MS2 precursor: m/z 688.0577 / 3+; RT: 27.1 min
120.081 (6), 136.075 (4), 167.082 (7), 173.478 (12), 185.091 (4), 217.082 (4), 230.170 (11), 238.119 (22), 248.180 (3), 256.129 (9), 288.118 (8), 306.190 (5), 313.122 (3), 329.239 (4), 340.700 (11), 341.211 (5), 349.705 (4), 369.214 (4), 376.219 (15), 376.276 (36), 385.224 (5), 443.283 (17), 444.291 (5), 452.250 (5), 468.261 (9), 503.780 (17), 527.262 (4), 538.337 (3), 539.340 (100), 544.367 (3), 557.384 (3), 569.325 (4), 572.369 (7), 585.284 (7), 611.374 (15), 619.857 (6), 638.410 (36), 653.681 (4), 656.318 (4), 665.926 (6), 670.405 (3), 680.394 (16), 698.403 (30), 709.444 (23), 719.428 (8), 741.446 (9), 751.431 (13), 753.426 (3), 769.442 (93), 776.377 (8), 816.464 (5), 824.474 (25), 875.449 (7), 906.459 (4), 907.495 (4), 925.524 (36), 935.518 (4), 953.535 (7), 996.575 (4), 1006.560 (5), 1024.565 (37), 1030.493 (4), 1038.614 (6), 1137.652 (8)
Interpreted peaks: 376.276 (y1), 539.340 (y2), 638.410 (y3), 709.444 (y4), 824.474 (y5), 925.524 (y6), 1038.614 (y7), 329.239 (b1), 443.283 (b2), 611.374 (b4), 698.403 (b5), 769.442 (b6), 953.535 (b8), 1024.565 (b9), 1137.652 (b10), 680.394 (b5-H2O), 751.431 (b6-H2O), 935.518 (b8-H2O), 1006.560 (b9-H2O), 741.446 (a6), 996.575 (a9), 167.082 (int PS-H2O), 185.091 (int PS), 217.082 (int TD), 238.119 (int PAS-H2O), 256.129 (int PAS), 288.118 (int TDA), 369.214 (int PSAI), 136.075 (imm. Y), 230.170 (tag ion)
ID: [TMT6plex]-VNPASAPSAITDAVYK[TMT6plex]
How sure: 99%
Calculated mass: 2061.1512 Da
Error: +0.0 ppm
Matched intensity: 75%
Bond coverage: 13 of 15
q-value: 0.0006
Neutral mass: 2061.151 Da
Peptide ends: one end was not made by the enzyme
Order not fixed by the main ion series: P3-A4, P7-S8

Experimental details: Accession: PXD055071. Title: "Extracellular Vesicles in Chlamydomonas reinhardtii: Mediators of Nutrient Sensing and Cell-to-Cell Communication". The origin of the sample is Chlamydomonas reinhardtii. Conditions of this sample: material: extracellular vesicles from culture medium. Protease used: trypsin. The peptide ions were fragmented by HCD; the mass spectrometer was Orbitrap Fusion.